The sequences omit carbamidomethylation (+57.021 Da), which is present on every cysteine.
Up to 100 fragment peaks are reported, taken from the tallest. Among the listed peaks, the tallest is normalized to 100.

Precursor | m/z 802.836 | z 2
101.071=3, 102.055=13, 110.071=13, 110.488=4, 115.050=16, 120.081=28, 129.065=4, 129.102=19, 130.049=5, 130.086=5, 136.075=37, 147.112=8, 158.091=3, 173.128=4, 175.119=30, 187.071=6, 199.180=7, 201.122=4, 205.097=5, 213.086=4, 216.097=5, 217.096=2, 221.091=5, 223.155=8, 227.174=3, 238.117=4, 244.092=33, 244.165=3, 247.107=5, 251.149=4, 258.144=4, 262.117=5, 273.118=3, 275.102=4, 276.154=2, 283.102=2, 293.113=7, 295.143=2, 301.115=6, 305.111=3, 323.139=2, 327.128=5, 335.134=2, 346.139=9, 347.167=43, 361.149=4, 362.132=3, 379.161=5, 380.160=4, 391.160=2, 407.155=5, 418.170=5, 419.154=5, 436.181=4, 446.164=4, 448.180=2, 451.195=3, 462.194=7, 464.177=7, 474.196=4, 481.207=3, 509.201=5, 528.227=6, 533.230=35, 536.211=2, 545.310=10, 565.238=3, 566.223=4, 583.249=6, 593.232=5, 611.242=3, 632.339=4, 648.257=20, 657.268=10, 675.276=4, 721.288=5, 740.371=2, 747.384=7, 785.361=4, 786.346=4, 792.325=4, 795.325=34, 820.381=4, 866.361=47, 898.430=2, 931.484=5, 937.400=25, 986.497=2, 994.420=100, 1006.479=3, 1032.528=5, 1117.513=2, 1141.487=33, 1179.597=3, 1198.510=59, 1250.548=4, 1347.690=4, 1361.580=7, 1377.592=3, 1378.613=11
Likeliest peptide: GGEYGFGAAFDADGDR (0.99)
PTMs: none
Elemental formula: C69H93N19O26
Calculated monoisotopic mass: 1603.6539 Da
Protein match: Phosphoglucomutase-like protein 5 (PGM5, Q15124)
Residues: 283-298
Organism: Homo sapiens
Precursor neutral mass: 1603.657 Da
Identified fragments:
y(1): 175.119
y(3): 347.167
y(4): 462.194
y(5): 533.230
y(6): 648.257
y(7): 795.325
y(8): 866.361
y(9): 937.400
y(10): 994.420
y(11): 1141.487
y(12): 1198.510
y(13): 1361.580
b(2): 115.050
b(3): 244.092
b(4): 407.155
b(5): 464.177
b(6): 611.242
y(1)-NH3: 158.091
y(2)-NH3: 273.118
b(5)-H2O: 446.164
b(6)-H2O: 593.232
b(8)-H2O: 721.288
b(9)-H2O: 792.325
a(3): 216.097
a(4): 379.161
a(5): 436.181
a(6): 583.249
internal GA-CO: 101.071
internal GA: 129.065
internal GE: 187.071
internal GF: 205.097
internal YG: 221.091
internal GFG: 262.117
internal EY-H2O: 275.102
internal EY: 293.113
Imm-E: 102.055
Imm-F: 120.081
Imm-Y: 136.075

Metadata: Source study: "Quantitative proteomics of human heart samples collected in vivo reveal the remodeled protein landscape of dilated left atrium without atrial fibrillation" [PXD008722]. Derived from Homo sapiens. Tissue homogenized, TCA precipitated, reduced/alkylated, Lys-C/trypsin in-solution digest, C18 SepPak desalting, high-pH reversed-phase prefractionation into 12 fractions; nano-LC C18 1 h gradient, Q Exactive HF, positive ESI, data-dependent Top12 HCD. Conditions of this sample: material: right atrium biopsy; clinical group: mitral valve regurgitation; fraction: 9. Proteolysis was carried out with trypsin. The spectra were recorded with HCD fragmentation.